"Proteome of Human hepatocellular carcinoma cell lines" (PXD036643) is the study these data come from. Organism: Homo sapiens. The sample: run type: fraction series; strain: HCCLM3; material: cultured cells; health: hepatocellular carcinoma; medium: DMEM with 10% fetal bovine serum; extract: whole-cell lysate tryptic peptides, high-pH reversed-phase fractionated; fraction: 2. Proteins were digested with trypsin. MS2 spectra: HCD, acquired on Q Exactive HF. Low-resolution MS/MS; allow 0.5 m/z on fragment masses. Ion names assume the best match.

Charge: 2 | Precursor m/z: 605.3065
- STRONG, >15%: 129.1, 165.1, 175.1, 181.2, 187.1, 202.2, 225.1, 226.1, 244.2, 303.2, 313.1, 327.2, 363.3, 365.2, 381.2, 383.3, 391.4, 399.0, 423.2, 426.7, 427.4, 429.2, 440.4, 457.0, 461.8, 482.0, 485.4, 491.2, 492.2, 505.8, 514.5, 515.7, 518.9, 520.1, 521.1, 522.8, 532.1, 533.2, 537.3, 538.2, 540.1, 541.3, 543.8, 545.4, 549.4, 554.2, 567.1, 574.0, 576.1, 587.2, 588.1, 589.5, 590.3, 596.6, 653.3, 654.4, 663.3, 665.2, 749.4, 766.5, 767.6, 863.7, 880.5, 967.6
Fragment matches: 541.3 (y9^2), 596.6 (p-H2O^2), 653.3 (y5), 554.2 (y4), 766.5 (y6), 967.6 (y8), 175.1 (y1), 440.4 (y3), 303.2 (y2), 226.1 (b2-NH3), 423.2 (y3-NH3), 654.4 (y5 iso1), 327.2 (y5^2), 880.5 (y7), 313.1 (b3-NH3), 225.1 (b2-H2O)
Top hit: QNSNLVNHQR
How sure: 99%
PTMs: none; Elemental formula: C48H80N20O17; Error: -2.1 ppm; Observed mass: 1208.598 Da